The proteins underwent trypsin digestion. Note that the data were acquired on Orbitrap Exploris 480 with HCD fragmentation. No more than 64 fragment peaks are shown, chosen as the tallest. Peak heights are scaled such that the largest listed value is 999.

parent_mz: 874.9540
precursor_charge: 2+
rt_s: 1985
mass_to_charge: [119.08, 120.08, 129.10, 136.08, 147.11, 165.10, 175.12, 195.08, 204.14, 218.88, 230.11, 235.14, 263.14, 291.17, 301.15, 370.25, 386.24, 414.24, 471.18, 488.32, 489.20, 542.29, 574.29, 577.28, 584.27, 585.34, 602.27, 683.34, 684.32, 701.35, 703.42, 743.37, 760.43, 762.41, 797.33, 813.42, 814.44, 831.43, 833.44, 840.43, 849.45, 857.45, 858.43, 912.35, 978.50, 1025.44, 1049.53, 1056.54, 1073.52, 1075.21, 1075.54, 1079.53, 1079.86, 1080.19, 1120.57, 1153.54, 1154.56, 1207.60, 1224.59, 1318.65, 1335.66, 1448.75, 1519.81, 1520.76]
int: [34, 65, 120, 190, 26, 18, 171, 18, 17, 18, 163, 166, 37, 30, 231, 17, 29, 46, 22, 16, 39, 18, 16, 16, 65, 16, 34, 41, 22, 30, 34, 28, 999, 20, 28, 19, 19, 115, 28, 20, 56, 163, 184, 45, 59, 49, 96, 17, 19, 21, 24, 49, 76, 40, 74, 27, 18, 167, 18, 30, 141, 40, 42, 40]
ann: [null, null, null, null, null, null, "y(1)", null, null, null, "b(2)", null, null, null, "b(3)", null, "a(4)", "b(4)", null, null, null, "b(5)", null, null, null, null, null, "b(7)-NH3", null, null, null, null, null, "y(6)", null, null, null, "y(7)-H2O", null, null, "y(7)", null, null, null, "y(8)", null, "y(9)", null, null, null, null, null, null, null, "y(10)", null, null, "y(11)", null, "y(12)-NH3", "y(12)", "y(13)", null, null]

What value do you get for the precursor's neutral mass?
1747.893 Da, where the mass equals 2 times (m/z − 1.00728).

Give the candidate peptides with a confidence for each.
TQAIQSAAESTEMLLR, 0.99

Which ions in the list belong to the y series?
y1, y6, y7, y8, y9, y10, y11, y12 and y13.

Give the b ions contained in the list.
b2, b3, b4 and b5.

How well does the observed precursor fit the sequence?
The m/z should be 874.9460 in theory, so the error is +9.1 ppm.

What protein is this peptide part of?
Thermosome subunit (H0S71_04300, A0A7J9S155, Methanococcus maripaludis), residues 496 to 511; number of other genes with the same peptide: 3.